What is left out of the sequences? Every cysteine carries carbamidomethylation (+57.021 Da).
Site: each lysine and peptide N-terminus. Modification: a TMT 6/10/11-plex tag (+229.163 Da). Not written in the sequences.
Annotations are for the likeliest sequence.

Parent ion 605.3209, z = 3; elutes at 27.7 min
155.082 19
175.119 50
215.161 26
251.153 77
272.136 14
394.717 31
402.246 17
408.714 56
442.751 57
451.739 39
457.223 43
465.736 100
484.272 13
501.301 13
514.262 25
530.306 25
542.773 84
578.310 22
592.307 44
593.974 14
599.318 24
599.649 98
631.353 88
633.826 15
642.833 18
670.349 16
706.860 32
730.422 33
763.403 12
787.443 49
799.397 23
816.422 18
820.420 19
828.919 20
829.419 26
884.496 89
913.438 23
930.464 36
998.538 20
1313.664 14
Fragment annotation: {"175.12": "y1+ +R", "402.25": "y3+ +LN", "530.31": "y4+ +Q", "631.35": "y5+ +T", "730.42": "y6+ +V", "787.44": "y7+ +G", "884.50": "y8+ +P", "442.75": "y8++", "998.54": "y9+ +N", "1313.66": "y11+ +WE", "501.30": "b2+ +RD", "251.15": "b2++", "816.42": "b4+ +WE", "408.71": "b4++", "930.46": "b5+ +N", "465.74": "b5++", "514.26": "b6++ +P", "542.77": "b7++ +G", "592.31": "b8++ +V", "642.83": "b9++ +T", "706.86": "b10++ +Q", "763.40": "b11++ +L", "820.42": "b12++ +N", "272.14": "y2-NH3+", "484.27": "b2-NH3+", "670.35": "b3-NH3+", "799.40": "b4-NH3+", "913.44": "b5-NH3+", "457.22": "b5-NH3++", "633.83": "b9-H2O++", "599.32": "parent-H2O+++", "599.65": "parent-NH3+++", "155.08": "PG internal"}
Proposed sequence: RDWENPGVTQLNR
Conf.: 0.99
Monoisotopic mass: 1812.9434 Da | Share of listed intensity explained: 88% | Protein match: Beta-galactosidase (lacZ, P00722) | Location: 15-27 | Protein's organism: Escherichia coli | Measured neutral mass: 1812.941 Da | Residues the ladder does not order: R1-D2, W3-E4

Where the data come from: Sample from Mus musculus. Conditions of this sample: material: brain; tmt mix: wobbler and wild type; fraction: 5. The protease used was trypsin. Note that the instrument was Q Exactive.